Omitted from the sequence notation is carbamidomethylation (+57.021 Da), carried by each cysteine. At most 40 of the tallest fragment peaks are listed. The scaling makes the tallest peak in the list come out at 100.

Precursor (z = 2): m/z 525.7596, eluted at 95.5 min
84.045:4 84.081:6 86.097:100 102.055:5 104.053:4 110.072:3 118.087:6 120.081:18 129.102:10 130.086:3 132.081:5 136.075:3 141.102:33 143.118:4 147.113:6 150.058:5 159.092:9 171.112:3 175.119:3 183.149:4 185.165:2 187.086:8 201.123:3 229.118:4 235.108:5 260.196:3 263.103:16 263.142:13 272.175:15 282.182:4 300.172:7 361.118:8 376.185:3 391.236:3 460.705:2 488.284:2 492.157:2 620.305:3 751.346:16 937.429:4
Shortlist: {"LWMNDMLK": "99%"}
Mods: none; Precursor error: +0.8 ppm; Bond coverage: 6 of 7; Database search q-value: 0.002; Protein: Spectrin beta chain (NEMVEDRAFT_v1g165235, A7S1C0); Location: 1905-1912; Protein's organism: Nematostella vectensis; Neutral mass: 1049.505 Da; Cleavage: one end was not made by the enzyme
Interpreted peaks:
84.045 4 n/a
84.081 6 imm. K-NH3
86.097 100 imm. L/I
102.055 5 n/a
104.053 4 imm. M
110.072 3 n/a
118.087 6 n/a
120.081 18 n/a
129.102 10 y1-H2O
130.086 3 y1-NH3
132.081 5 n/a
136.075 3 n/a
141.102 33 n/a
143.118 4 n/a
147.113 6 y1
150.058 5 n/a
159.092 9 imm. W
171.112 3 n/a
175.119 3 n/a
183.149 4 n/a
185.165 2 n/a
187.086 8 n/a
201.123 3 n/a
229.118 4 n/a
235.108 5 n/a
260.196 3 y2
263.103 16 n/a
263.142 13 n/a
272.175 15 a2
282.182 4 n/a
300.172 7 b2
361.118 8 internal MND
376.185 3 n/a
391.236 3 y3
460.705 2 y7-NH3^2
488.284 2 n/a
492.157 2 internal MNDM
620.305 3 y5
751.346 16 y6
937.429 4 y7

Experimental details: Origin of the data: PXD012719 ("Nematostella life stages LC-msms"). The biological source of the sample is Nematostella vectensis. Cleavage enzyme: trypsin. Instrument: Q Exactive; fragmentation: HCD.